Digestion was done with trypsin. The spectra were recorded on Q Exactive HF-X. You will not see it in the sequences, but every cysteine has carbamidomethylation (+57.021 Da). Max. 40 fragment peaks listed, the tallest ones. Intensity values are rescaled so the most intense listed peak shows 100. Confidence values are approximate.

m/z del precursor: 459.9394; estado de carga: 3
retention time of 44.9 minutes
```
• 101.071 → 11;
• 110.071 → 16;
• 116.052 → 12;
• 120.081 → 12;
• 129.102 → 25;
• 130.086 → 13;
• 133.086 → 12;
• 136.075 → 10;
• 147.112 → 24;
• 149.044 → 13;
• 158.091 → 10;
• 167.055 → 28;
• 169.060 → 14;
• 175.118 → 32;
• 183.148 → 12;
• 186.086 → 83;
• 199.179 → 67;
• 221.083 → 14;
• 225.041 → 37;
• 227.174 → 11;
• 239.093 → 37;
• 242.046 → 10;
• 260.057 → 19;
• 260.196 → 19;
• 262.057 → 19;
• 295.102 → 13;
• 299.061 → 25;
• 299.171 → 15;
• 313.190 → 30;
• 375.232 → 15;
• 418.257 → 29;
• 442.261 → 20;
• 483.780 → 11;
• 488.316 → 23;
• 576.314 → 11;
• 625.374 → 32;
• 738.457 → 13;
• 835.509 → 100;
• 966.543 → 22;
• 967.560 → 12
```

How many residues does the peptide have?
It contains 12 residues.

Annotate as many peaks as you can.
175.118 y1
375.232 y3
488.316 y4
625.374 y5
313.190 y5 2+
738.457 y6
835.509 y7
418.257 y7 2+
966.543 y8
483.780 y8 2+
576.314 y10 2+
227.174 b2
158.091 y1-NH3
199.179 a2
186.086 internal GQ
299.171 internal LGQ
101.071 Imm-Q
110.071 Imm-H

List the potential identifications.
LLGQMPLHISLR, 99%

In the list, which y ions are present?
y1, y3, y4, y5, y6, y7, y8 and y10.